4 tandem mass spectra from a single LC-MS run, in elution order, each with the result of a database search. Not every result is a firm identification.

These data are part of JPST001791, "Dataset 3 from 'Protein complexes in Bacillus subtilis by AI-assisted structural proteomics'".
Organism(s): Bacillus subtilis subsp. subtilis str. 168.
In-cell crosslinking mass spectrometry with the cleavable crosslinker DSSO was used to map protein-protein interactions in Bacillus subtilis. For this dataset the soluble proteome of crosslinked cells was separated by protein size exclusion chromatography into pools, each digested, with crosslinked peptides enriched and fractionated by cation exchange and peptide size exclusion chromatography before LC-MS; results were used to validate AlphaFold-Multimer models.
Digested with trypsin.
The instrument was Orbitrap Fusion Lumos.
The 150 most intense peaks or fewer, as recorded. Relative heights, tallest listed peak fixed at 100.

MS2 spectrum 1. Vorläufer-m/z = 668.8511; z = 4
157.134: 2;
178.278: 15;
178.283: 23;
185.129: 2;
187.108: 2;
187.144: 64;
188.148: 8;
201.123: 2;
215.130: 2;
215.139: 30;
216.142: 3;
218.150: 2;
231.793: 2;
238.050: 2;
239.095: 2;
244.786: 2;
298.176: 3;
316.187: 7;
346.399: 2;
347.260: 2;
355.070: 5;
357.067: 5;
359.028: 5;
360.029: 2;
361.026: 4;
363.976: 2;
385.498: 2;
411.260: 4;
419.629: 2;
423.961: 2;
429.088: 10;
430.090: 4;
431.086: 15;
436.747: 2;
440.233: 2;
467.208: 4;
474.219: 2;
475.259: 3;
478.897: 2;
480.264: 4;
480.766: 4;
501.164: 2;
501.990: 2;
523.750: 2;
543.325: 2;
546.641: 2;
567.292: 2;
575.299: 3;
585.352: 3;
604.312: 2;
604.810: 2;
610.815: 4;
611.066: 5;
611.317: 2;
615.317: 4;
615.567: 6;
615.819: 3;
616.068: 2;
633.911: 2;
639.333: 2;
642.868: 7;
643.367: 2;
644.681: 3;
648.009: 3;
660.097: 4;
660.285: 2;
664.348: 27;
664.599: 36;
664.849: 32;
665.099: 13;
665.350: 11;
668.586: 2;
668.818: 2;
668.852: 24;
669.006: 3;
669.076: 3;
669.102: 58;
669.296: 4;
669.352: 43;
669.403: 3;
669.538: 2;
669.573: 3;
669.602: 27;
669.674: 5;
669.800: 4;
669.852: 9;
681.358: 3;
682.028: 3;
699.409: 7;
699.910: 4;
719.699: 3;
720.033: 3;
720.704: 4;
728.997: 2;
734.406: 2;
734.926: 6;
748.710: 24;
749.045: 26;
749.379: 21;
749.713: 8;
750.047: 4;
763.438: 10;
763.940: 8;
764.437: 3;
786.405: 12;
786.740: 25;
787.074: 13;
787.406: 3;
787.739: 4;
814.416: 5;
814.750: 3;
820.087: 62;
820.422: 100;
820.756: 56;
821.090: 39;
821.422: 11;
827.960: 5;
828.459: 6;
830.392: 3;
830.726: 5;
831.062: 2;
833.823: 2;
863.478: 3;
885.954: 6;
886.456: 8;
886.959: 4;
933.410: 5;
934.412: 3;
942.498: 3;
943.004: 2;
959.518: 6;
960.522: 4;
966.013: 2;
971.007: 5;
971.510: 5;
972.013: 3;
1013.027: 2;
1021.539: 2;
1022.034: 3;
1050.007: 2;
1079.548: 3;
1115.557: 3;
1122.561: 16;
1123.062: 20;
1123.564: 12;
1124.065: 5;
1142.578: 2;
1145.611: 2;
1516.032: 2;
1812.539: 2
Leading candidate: TLTISDTGIGMTKDELEQHLGTIAK
Posterior probability: 0.90
Peaks accounted for:
IA-CO internal 157.134
IA internal 185.129
a2 187.144
a2 iso1 188.148
y2-NH3 201.123
b2 215.139
b2 iso1 216.142
y2 218.150
b3-H2O 298.176
b3 316.187
b4-H2O 411.260
TKDE internal 474.219
y23^4 615.317
y23^4 iso1 615.567
y23^4 iso2 615.819
y23^4 iso3 616.068
parent-H2O^4 664.348
parent-NH3^4 664.599
parent-NH3^4 iso1 664.849
parent-NH3^4 iso2 665.099
parent-NH3^4 iso3 665.350
parent^4 668.852
parent^4 iso1 669.102
parent^4 iso2 669.352
y19^3 681.358
y20^3 719.699
y20^3 iso1 720.033
y21^3 748.710
y21^3 iso1 749.045
y21^3 iso2 749.379
y21^3 iso3 749.713
y22^3 786.405
y22^3 iso1 786.740
y22^3 iso2 787.074
y22^3 iso3 787.406
y23^3 820.087
y23^3 iso1 820.422
y23^3 iso2 820.756
y23^3 iso3 821.090
y16^2 885.954
y16^2 iso1 886.456
y16^2 iso2 886.959
y17^2 942.498
y17^2 iso1 943.004
y18^2 971.007
y18^2 iso1 971.510
y18^2 iso2 972.013
y19-NH3^2 1013.027
y19^2 1021.539
y19^2 iso1 1022.034
y21^2 1122.561
y21^2 iso1 1123.062
y21^2 iso2 1123.564
y21^2 iso3 1124.065

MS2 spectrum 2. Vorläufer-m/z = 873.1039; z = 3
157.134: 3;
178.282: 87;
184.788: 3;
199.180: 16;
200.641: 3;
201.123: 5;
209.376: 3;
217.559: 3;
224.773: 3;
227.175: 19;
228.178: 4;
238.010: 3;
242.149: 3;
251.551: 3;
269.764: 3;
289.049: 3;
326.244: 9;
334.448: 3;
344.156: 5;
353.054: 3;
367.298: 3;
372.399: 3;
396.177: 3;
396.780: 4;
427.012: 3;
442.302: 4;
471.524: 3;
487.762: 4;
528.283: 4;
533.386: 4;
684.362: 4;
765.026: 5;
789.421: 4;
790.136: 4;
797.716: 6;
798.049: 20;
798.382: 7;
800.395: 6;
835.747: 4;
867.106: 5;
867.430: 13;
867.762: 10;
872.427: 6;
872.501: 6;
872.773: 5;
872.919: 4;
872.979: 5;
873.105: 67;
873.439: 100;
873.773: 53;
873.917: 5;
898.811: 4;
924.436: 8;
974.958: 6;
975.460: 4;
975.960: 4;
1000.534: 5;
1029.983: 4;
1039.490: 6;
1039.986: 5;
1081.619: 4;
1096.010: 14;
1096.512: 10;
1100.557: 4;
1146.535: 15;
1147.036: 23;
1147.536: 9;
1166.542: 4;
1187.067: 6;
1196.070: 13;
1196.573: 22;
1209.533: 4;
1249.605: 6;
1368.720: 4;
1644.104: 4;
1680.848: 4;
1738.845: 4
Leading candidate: LIVTNQTTM(ox)SQWDVHDIMELVK
Posterior probability: 0.80
Could also be: LIVTNQTTMSQWDVHDIM(ox)ELVK - 0.10
The fragments leave the site open.
Peaks accounted for (first sequence):
a2 199.180
b2 227.175
b2 iso1 228.178
b3 326.244
TNQ internal 344.156
y20^3 797.716
y13^2 800.395
parent-H2O^3 867.106
parent-NH3^3 867.430
parent-NH3^3 iso1 867.762
parent^3 873.105
parent^3 iso1 873.439
parent^3 iso2 873.773
y15^2 924.436
y16^2 974.958
y16^2 iso1 975.460
y16^2 iso2 975.960
y17-H2O^2 1029.983
y18^2 1096.010
y18^2 iso1 1096.512
y19^2 1146.535
y19^2 iso1 1147.036
y19^2 iso2 1147.536
y20-H2O^2 1187.067
y20^2 1196.070
y20^2 iso1 1196.573

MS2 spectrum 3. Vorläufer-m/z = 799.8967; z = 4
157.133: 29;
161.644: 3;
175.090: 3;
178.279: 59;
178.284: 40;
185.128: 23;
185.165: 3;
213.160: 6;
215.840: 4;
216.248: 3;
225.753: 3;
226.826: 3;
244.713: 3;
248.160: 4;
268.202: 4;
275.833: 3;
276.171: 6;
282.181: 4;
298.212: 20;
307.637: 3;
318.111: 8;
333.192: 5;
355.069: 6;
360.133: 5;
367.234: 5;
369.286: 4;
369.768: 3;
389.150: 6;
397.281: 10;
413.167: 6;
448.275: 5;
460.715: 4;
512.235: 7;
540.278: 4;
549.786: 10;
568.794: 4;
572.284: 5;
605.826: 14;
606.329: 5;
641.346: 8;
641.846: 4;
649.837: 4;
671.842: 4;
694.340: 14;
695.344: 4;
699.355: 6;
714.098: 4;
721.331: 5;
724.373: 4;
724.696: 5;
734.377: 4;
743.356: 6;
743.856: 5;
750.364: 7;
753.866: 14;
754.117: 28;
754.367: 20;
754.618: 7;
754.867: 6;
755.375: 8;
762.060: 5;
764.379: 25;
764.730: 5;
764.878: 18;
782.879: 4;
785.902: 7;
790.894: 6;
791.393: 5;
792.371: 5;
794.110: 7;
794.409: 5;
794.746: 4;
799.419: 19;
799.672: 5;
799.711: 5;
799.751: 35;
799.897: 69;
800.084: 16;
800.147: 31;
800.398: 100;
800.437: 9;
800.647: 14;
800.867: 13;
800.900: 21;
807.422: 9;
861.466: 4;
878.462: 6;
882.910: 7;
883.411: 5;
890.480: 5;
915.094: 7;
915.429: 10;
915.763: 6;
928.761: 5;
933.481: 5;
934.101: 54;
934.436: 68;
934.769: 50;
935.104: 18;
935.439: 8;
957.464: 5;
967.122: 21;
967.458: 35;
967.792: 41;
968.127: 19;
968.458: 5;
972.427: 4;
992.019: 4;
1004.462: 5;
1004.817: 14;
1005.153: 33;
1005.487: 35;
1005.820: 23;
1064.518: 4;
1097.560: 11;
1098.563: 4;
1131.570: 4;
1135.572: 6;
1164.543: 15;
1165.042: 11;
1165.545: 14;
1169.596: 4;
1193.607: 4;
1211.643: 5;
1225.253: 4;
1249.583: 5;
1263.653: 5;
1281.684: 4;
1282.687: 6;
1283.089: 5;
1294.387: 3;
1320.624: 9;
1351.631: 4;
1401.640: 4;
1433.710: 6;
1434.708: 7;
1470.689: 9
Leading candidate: AILVGC[+71.0371]QLPHITDEHFENSMEELASLTK
Posterior probability: 0.90
Peaks accounted for:
a2 157.133
b2 185.128
y2 248.160
b3 298.212
GC[+71.0371]Q internal 360.133
a4 369.286
b4 397.281
y4 448.275
y26^4 753.866
y26^4 iso1 754.117
y26^4 iso2 754.367
y26^4 iso3 754.618
parent^4 799.897
parent^4 iso1 800.147
parent^4 iso2 800.398
parent^4 iso3 800.647
y15^2 882.910
y15^2 iso1 883.411
y8 890.480
y23^3 915.094
y23^3 iso1 915.429
y23^3 iso2 915.763
y24^3 934.101
y24^3 iso1 934.436
y24^3 iso2 934.769
y24^3 iso3 935.104
y25^3 967.122
y25^3 iso1 967.458
y25^3 iso2 967.792
y25^3 iso3 968.127
y26^3 1004.817
y26^3 iso1 1005.153
y26^3 iso2 1005.487
y26^3 iso3 1005.820
y20^2 1164.543
y20^2 iso1 1165.042
y20^2 iso2 1165.545
b22^2 1283.089
y12 1351.631

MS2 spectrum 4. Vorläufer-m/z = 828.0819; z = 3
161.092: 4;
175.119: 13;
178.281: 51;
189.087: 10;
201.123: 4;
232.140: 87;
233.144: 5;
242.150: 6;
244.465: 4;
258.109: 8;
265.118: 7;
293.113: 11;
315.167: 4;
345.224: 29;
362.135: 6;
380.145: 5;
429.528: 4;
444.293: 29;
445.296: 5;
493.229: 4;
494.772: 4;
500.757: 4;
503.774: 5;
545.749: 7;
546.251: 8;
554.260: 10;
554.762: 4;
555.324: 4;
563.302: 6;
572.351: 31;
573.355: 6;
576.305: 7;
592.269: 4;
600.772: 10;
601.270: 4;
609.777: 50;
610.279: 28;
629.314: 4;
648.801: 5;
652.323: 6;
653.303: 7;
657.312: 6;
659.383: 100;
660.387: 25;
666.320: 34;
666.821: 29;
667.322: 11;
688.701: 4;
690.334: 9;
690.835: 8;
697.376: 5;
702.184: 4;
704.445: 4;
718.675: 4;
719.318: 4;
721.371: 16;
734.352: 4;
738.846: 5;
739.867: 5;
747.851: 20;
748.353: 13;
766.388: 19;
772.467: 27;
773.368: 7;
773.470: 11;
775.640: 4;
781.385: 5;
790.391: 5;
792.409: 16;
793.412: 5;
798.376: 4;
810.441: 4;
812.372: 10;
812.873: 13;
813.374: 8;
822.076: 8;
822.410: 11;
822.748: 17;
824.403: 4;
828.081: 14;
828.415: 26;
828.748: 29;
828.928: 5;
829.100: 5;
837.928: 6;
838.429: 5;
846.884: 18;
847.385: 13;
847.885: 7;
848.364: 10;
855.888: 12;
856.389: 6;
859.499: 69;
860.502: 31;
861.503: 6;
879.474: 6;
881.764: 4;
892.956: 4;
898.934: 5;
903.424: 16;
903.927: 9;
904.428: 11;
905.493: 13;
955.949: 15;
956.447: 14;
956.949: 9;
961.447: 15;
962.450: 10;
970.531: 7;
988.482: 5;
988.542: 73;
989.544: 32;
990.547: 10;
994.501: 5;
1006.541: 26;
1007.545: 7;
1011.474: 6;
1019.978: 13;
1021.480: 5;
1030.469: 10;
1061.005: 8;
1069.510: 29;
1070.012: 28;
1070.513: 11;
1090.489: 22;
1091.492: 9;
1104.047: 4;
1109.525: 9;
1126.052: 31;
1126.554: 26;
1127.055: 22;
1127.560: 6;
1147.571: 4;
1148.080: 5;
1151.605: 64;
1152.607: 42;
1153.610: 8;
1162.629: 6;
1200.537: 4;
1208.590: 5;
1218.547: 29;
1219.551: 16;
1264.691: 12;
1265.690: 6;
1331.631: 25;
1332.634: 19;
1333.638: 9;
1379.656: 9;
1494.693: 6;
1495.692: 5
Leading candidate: TSGSEKEELEQLYESLSQVLGR
Posterior probability: 0.98
Peaks accounted for:
a2 161.092
y1 175.119
b2 189.087
SL internal 201.123
y2 232.140
y2 iso1 233.144
QL internal 242.150
EQ internal 258.109
YE-CO internal 265.118
YE internal 293.113
SQV internal 315.167
y3 345.224
YES-H2O internal 362.135
YES internal 380.145
y4 444.293
y4 iso1 445.296
LYES internal 493.229
y9^2 494.772
b10^2 545.749
b10^2 iso1 546.251
y5-NH3 555.324
y5 572.351
y5 iso1 573.355
y10^2 576.305
b11-H2O^2 600.772
b11-H2O^2 iso1 601.270
b11^2 609.777
b11^2 iso1 610.279
b12-H2O^2 657.312
y6 659.383
y6 iso1 660.387
b12^2 666.320
b12^2 iso1 666.821
b12^2 iso2 667.322
b7 719.318
b13-H2O^2 738.846
b13^2 747.851
b13^2 iso1 748.353
y7 772.467
y7 iso1 773.470
b14^2 812.372
b14^2 iso1 812.873
b14^2 iso2 813.374
parent-H2O^3 822.076
parent-H2O^3 iso1 822.410
parent-H2O^3 iso2 822.748
parent^3 828.081
parent^3 iso1 828.415
parent^3 iso2 828.748
b15-H2O^2 846.884
b15-H2O^2 iso1 847.385
b15-H2O^2 iso2 847.885
b8 848.364
b15^2 855.888
b15^2 iso1 856.389
y8 859.499
y8 iso1 860.502
y8 iso2 861.503
b16-H2O^2 903.424
b16-H2O^2 iso1 903.927
b16-H2O^2 iso2 904.428
b17^2 955.949
b17^2 iso1 956.447
b17^2 iso2 956.949
b9 961.447
b9 iso1 962.450
y9-H2O 970.531
y9 988.542
y9 iso1 989.544
y9 iso2 990.547
b18^2 1019.978
b19-NH3^2 1061.005
b19^2 1069.510
b19^2 iso1 1070.012
b19^2 iso2 1070.513
b10 1090.489
b10 iso1 1091.492
b20^2 1126.052
b20^2 iso1 1126.554
b20^2 iso2 1127.055
b20^2 iso3 1127.560
y20^2 1147.571
y20^2 iso1 1148.080
y10 1151.605
y10 iso1 1152.607
y10 iso2 1153.610
b11-H2O 1200.537
b11 1218.547
b11 iso1 1219.551
y11 1264.691
y11 iso1 1265.690
b12 1331.631
b12 iso1 1332.634
b12 iso2 1333.638
b13 1494.693
b13 iso1 1495.692